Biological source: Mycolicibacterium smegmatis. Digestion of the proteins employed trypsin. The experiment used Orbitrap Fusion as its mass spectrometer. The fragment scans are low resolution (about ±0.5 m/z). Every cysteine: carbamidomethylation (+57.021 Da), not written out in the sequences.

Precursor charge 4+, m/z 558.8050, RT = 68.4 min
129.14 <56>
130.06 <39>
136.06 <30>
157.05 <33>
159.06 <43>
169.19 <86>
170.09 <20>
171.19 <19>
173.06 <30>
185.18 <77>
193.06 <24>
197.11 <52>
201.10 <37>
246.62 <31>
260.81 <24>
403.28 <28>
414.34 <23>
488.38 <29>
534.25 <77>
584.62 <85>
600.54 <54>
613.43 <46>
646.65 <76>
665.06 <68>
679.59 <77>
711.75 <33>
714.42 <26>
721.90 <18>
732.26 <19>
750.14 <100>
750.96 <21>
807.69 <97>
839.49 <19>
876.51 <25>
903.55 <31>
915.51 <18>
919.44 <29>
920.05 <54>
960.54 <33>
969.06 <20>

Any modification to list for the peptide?
Negative.

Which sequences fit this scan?
VPVVSHDGLEADRVELILDR (confidence 99%)

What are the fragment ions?
403.28: y3, 600.54: y10++, 665.06: y11++, 721.90: y12++, 750.14: y13++, 807.69: y14++, 584.62: y15+++, 919.44: y16++, 613.43: y16+++, 969.06: y17++, 646.65: y17+++, 711.75: y19+++, 197.11: b2, 915.51: b17++, 157.05: y1-H2O, 839.49: y7-H2O, 169.19: a2, 679.59: y18+++ or b13-H2O++

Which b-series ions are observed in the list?
b2 and b17.

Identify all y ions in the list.
y3, y10, y11, y12, y13, y14, y15, y16, y17 and y19.

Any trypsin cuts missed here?
The sequence shows 1: after R13.